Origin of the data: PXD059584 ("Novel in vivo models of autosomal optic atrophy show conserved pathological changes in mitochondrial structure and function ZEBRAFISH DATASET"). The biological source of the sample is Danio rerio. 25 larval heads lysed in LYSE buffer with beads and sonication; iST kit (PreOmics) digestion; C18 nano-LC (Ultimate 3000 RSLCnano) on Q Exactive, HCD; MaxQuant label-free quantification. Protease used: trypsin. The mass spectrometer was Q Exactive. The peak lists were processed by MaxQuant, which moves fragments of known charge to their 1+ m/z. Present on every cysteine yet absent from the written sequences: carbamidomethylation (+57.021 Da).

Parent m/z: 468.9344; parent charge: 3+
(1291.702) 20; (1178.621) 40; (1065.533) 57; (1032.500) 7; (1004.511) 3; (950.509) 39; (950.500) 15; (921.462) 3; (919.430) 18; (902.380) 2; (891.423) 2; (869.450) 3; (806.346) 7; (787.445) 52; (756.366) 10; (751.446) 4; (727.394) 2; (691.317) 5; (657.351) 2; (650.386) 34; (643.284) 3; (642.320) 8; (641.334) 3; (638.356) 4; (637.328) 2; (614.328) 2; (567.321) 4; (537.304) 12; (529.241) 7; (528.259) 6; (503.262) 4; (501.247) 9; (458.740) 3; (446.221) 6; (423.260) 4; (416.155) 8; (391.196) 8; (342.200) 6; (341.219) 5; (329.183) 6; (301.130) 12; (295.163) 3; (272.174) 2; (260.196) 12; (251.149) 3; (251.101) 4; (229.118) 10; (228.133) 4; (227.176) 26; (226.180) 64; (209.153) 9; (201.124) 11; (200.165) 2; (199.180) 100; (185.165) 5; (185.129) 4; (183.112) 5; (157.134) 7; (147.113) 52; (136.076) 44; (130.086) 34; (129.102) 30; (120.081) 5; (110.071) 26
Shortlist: {"ILLDYHLNYLK": "very strong, 99%"}
PTMs: none | Formula: C68H105N15O17 | Theoretical neutral mass: 1403.7813 Da | Matched intensity: 72% | Cleavages seen: 10 of 10 | Organism: Danio rerio
Explained peaks:
ion	m/z
a2	199.180
y8	1065.533
y1	147.113
y6	787.445
imm. Y	136.076
y9	1178.621
y7	950.509
y1-NH3	130.086
y5	650.386
y1-H2O	129.102
b2	227.176
imm. H	110.071
y10	1291.702
y4	537.304
internal YH	301.130
y2	260.196
internal LD-CO	201.124
internal LD	229.118
internal DYH	416.155
internal LNY	391.196
internal LDYH	529.241
internal LLD	342.200
internal YHLN	528.259
internal LN	228.133
y3	423.260
internal HL	251.149